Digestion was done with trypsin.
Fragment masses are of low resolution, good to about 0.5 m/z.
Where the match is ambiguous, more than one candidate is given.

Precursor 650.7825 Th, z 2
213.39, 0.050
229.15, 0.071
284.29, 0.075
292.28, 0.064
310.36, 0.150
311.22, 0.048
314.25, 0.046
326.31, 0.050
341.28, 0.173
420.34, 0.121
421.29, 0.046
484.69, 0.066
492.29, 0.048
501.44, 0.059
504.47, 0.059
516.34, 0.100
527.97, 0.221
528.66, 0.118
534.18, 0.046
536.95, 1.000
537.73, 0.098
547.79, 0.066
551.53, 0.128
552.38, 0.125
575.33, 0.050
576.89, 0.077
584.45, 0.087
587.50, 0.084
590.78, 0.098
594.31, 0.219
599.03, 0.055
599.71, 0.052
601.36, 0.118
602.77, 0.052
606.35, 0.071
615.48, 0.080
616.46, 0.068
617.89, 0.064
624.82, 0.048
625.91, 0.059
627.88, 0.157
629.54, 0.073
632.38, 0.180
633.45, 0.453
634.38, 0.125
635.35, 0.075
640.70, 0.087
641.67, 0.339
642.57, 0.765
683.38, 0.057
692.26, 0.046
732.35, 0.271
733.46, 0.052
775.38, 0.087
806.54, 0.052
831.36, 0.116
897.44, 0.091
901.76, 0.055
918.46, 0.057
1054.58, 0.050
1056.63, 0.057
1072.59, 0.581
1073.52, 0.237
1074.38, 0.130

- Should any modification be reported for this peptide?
  No, none to report.

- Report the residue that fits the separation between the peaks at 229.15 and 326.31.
  Subtraction gives 97.16, which matches the residue mass of proline (P) (97.05).

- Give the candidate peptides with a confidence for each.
  NNPGSVMSDDHK, 0.99

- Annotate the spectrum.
  y2: 284.29
y5: 601.36
y6: 732.35
y7: 831.36
y8: 918.46
y10: 1072.59
y10^2: 536.95
b2: 229.15
b3: 326.31
y10-18: 1054.58
y10-18^2: 527.97
b7-17: 683.38
precursor-18^2: 641.67
y6 iso1: 733.46
y10 iso1: 1073.52

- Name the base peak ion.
  It is y10^2 at m/z 536.95: the last 10 residues (PGSVMSDDHK), charge 2+.

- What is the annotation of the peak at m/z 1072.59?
  The m/z 1072.59 peak is y10, meaning the last 10 residues (PGSVMSDDHK), charge 1+.